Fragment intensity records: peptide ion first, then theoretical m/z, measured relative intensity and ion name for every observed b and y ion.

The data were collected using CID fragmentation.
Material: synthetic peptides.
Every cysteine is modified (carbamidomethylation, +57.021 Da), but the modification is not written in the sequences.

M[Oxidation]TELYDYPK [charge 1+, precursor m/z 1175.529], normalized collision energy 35
378.133 41 b3
407.229 999 y3
491.217 203 b4
522.256 404 y4
654.280 191 b5
685.319 225 y5
769.307 671 b6
798.403 869 y6
927.446 206 y7
932.371 713 b7
1028.494 106 y8
1029.423 31 b8

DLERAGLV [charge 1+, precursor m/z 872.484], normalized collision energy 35
288.192 1 y3
358.161 10 b3
359.229 2 y4
514.262 81 b4
515.330 207 y5
585.299 19 b5
642.321 22 b6
644.373 30 y6
755.405 118 b7
757.457 999 y7

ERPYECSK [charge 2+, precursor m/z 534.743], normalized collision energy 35
234.145 67 y2
262.113 3 y4++
286.151 204 b2
338.158 18 b5++
343.644 3 y5++
383.204 22 b3
392.171 100 y6++
394.175 248 y3
418.174 23 b6++
461.690 88 b7++
470.221 999 y7++
523.218 115 y4
546.267 70 b4
675.310 294 b5
686.281 23 y5
783.334 540 y6
835.340 130 b6
922.372 210 b7
939.435 14 y7

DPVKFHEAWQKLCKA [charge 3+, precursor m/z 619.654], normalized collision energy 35
213.087 48 b2
218.150 58 y2
246.136 16 y4++
294.163 110 b5++
310.183 13 y5++
312.155 132 b3
362.692 41 b6++
374.213 21 y6++
378.181 104 y3
427.214 102 b7++
440.250 46 b4
462.732 172 b8++
467.252 156 y7++
491.265 132 y4
502.771 478 y8++
555.772 176 b9++
567.292 230 y9++
587.319 106 b5
619.360 2 y5
619.801 2 b10++
635.822 183 y10++
683.849 76 b11++
709.356 720 y11++
724.378 116 b6
740.391 95 b12++
747.418 237 y6
773.403 999 y12++
820.406 184 b13++
822.938 333 y13++
853.420 116 b7
871.464 35 y14++
884.454 75 b14++
924.457 72 b8
933.497 165 y7
1004.535 103 y8
1110.537 24 b9
1133.577 32 y9
1238.595 10 b10
1270.636 4 y10
1366.690 1 b11
1417.704 1 y11

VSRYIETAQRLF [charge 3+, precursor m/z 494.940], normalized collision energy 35
166.086 114 y1
172.108 1 b3++
187.108 11 b2
218.139 1 y3++
279.170 43 y2
282.169 47 y4++
310.182 64 b5++
317.687 135 y5++
343.209 13 b3
368.211 361 y6++
374.703 230 b6++
425.227 188 b7++
432.732 60 y7++
435.271 188 y3
460.745 315 b8++
489.274 398 y8++
506.272 14 b4
524.775 66 b9++
563.330 999 y4
602.825 224 b10++
619.356 156 b5
634.367 300 y5
659.367 974 b11++
692.373 124 y11++
735.415 292 y6
748.399 270 b6
849.446 79 b7
864.457 51 y7
920.484 22 b8
1140.605 1 y9

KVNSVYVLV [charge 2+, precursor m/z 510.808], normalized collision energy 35
215.126 18 b4++
228.171 4 b2
231.170 136 y2
330.239 19 y3
342.214 9 b3
346.192 1 b6++
395.727 131 b7++
429.246 111 b4
452.269 999 b8++
493.302 134 y4
528.314 99 b5
592.370 4 y5
679.403 5 y6
691.377 54 b6
790.446 443 b7
793.445 4 y7
892.514 3 y8
903.530 408 b8

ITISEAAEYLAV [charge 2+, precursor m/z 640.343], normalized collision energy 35
189.123 82 y2
215.139 46 b2
302.207 88 y3
328.223 148 b3
415.255 58 b4
465.271 588 y4
544.298 419 b5
594.313 999 y5
615.335 468 b6
665.350 307 y6
686.372 253 b7
736.388 229 y7
815.415 565 b8
865.430 61 y8
952.462 104 y9
978.478 414 b9
1065.546 76 y10
1091.562 425 b10
1162.599 532 b11
1166.594 49 y11

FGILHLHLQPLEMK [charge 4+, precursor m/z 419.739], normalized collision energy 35
147.113 33 y1
204.102 6 y3++
205.097 32 b2
273.494 22 b7+++
278.153 313 y2
284.666 34 b5++
309.170 360 y5++
311.189 15 b8+++
318.181 55 b3
332.516 27 y8+++
341.208 22 b6++
353.875 999 b9+++
370.211 27 y9+++
373.199 38 y6++
386.226 58 b10+++
407.196 149 y3
409.737 292 b7++
423.920 10 b11+++
431.265 8 b4
453.592 65 y11+++
466.279 164 b8++
466.935 236 b12+++
491.287 136 y12+++
510.294 966 y13+++
510.615 966 b13+++
520.280 48 y4
530.309 965 b9++
554.813 51 y9++
568.324 11 b5
578.835 271 b10++
617.333 613 y5
623.342 35 y10++
635.377 197 b11++
679.884 66 y11++
681.408 25 b6
699.898 75 b12++
736.426 1 y12++
745.391 5 y6
765.419 1 b13++
818.467 26 b7
858.475 3 y7
931.551 11 b8
995.534 2 y8
1059.610 6 b9
1108.618 1 y9
1269.747 1 b11

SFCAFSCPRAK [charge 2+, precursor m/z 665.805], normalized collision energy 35
218.150 21 y2
235.108 113 b2
316.171 60 y5++
374.251 86 y3
395.138 180 b3
433.221 97 y7++
466.175 173 b4
471.304 590 y4
548.755 862 y9++
557.234 196 b9++
592.752 125 b10++
613.244 209 b5
622.289 496 y10++
631.334 624 y5
700.276 144 b6
718.366 968 y6
860.307 90 b7
865.435 999 y7
936.472 639 y8
957.359 59 b8
1096.503 206 y9
1113.460 78 b9
1184.498 175 b10

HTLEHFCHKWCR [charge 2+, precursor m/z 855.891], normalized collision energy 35
239.114 14 b2
335.150 138 y2
352.198 37 b3
383.188 5 b6++
463.203 270 b7++
481.241 271 b4
521.229 567 y3
547.245 18 y7++
595.780 21 b9++
615.774 119 y8++
618.299 206 b5
649.324 388 y4
680.295 107 y9++
736.837 619 y10++
765.368 377 b6
768.835 78 b11++
786.383 438 y5
787.361 986 y11++
925.398 210 b7
946.413 769 y6
1062.457 196 b8
1093.482 804 y7
1190.552 508 b9
1230.541 999 y8
1359.583 543 y9
1376.632 15 b10
1472.667 390 y10
1536.662 56 b11
1573.715 55 y11

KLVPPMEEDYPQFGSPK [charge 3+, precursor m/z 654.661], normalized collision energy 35
242.186 16 b2
244.166 75 y2
268.147 12 y5++
268.184 12 b5++
331.198 61 y3
332.177 15 y6++
341.255 284 b3
380.703 290 y7++
388.219 50 y4
398.225 14 b7++
438.307 30 b4
462.235 111 y8++
462.747 111 b8++
520.260 65 b9++
535.287 78 y5
535.360 78 b5
584.269 77 y10++
601.792 425 b10++
663.346 32 y6
666.401 35 b6
714.311 97 y12++
714.347 97 b12++
760.399 491 y7
762.837 57 y13++
787.882 119 b13++
795.443 38 b7
811.364 999 y14++
816.392 256 b14++
859.908 185 b15++
908.435 87 b16++
917.440 143 y16++
923.462 105 y8
924.486 62 b8
1038.489 36 y9
1039.513 77 b9
1167.532 12 y10
1202.576 97 b10
1296.574 2 y11
1299.629 1 b11
1427.615 1 y12
1427.688 1 b12

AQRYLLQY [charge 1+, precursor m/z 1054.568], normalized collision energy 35
310.140 13 y2
356.204 170 b3
423.224 16 y3
519.267 76 b4
536.308 19 y4
632.352 113 b5
699.371 38 y5
745.436 249 b6
855.472 340 y6
873.494 999 b7
983.531 50 y7